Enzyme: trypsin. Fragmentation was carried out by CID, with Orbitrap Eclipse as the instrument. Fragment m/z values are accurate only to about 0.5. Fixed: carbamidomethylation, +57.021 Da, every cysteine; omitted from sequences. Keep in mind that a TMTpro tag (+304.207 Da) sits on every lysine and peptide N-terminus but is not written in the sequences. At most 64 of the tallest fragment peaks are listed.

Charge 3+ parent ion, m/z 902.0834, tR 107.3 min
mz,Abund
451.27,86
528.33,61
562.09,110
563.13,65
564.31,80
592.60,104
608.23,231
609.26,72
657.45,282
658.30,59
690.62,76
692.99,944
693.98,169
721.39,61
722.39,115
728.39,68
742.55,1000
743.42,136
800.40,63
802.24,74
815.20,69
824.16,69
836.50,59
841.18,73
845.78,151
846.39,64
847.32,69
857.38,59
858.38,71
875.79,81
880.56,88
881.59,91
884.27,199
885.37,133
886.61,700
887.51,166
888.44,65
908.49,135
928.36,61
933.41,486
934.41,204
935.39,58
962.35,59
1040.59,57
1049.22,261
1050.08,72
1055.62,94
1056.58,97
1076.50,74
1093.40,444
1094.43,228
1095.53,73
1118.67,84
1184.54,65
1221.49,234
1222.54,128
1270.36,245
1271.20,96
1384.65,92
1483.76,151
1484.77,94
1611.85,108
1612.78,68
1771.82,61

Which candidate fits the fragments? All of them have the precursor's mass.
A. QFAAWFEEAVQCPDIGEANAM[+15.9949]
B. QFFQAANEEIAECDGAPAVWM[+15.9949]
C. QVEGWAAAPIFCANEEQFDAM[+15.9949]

Which one? A, QFAAWFEEAVQCPDIGEANAM[+15.9949]. Matched b and y ions stand at 14 for A, 3 for B and 1 for C.

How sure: confident
What each peak is: 528.33 = b6++; 608.23 = y6; 609.26 = y6 13C; 657.45 = b8++; 692.99 = b9++; 721.39 = y7; 722.39 = b4; 742.55 = b10++; 880.56 = a5; 886.61 = b12++; 908.49 = b5; 933.41 = y9; 934.41 = y9 13C; 1049.22 = b15++; 1055.62 = b6; 1093.40 = y10; 1094.43 = y10 13C; 1184.54 = b7; 1221.49 = y11; 1222.54 = y11 13C; 1270.36 = b20++; 1384.65 = b9; 1483.76 = b10; 1484.77 = b10 13C; 1611.85 = b11; 1612.78 = b11 13C; 1771.82 = b12